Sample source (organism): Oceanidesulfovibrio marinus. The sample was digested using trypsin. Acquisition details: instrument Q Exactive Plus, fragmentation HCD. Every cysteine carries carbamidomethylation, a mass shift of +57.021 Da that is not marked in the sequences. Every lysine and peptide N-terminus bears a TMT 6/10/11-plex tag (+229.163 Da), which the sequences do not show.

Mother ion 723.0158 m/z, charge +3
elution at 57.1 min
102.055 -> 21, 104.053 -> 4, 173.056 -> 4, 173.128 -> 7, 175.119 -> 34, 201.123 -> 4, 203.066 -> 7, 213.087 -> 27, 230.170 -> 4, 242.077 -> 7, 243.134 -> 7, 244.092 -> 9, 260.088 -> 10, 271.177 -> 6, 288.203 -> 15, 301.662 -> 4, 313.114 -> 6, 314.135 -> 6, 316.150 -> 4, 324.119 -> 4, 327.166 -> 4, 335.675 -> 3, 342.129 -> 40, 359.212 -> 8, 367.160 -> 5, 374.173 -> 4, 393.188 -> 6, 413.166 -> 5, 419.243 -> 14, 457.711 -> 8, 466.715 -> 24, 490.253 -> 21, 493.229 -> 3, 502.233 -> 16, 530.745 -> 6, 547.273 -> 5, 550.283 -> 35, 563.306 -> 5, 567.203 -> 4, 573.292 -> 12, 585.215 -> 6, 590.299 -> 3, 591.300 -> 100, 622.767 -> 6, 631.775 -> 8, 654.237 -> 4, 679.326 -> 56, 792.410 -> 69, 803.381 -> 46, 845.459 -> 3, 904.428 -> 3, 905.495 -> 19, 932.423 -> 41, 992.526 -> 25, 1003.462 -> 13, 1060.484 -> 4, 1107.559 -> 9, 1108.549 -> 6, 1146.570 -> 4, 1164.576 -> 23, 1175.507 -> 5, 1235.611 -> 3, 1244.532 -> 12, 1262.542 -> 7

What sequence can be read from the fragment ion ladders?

For precursor m/z 723.0158 and charge 3+: neutral mass 2166.026 Da.

In the y series, reading runs from the C-terminus and begins at water plus a proton (19.018):
y1 175.119: +156.101 = R
y2 288.203: +113.084 = L/I
y3 419.243: +131.040 = M
y4 550.283: +131.040 = M
y5 679.326: +129.043 = E
y6 792.410: +113.084 = L/I
y7 905.495: +113.085 = L/I
y8 992.526: +87.031 = S
y9 1107.559: +115.033 = D
y10 1164.576: +57.017 = G
y11 1235.611: +71.035 = A
Beyond the last y ion, up to the whole peptide (MH+): 931.42 = a gap, not read here

The b series is read from the N-terminus and starts from a proton (1.007):
b1 359.212: +358.205 = E with the terminal +229.16
b2 490.253: +131.041 = M
b3 591.300: +101.047 = T
b5 803.381: +212.081 = a gap, perhaps D + P
b6 932.423: +129.042 = E
b7 1003.462: +71.039 = A
b8 1060.484: +57.022 = G
b9 1175.507: +115.023 = D
b10 1262.542: +87.035 = S

From these steps alone: EMT(212.081 Da)EAGDSLLEMMLR. Mass does not tell L from I, so L stands for either.

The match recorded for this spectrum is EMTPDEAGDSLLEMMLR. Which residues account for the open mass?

PD accounts for the 212.081 gap (calc. 212.080).
Calculated mass 2166.021 Da; observed 2166.026 Da.

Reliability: 99%
Identified fragments:
102.055 immonium E
104.053 immonium M
173.056 internal-GD
173.128 internal-SL-CO
175.119 y(1)
201.123 internal-SL
203.066 internal-DS
213.087 internal-PD
230.170 tag ion
242.077 internal-GDS-H2O
243.134 internal-LE
244.092 internal-AGD
260.088 internal-GDS
271.177 y(2)-NH3
288.203 y(2)
314.135 internal-TPD
316.150 internal-DSL
324.119 internal-PDE-H2O
342.129 internal-PDE
359.212 b(1)
374.173 internal-LEM
413.166 internal-PDEA
419.243 y(3)
490.253 b(2)
550.283 y(4)
563.306 a(3)
573.292 b(3)-H2O
585.215 internal-PDEAGD
591.300 b(3)
679.326 y(5)
792.410 y(6)
803.381 b(5)
904.428 a(6)
905.495 y(7)
932.423 b(6)
992.526 y(8)
1003.462 b(7)
1060.484 b(8)
1107.559 y(9)
1146.570 y(10)-H2O
1164.576 y(10)
1175.507 b(9)
1235.611 y(11)
1244.532 b(10)-H2O
1262.542 b(10)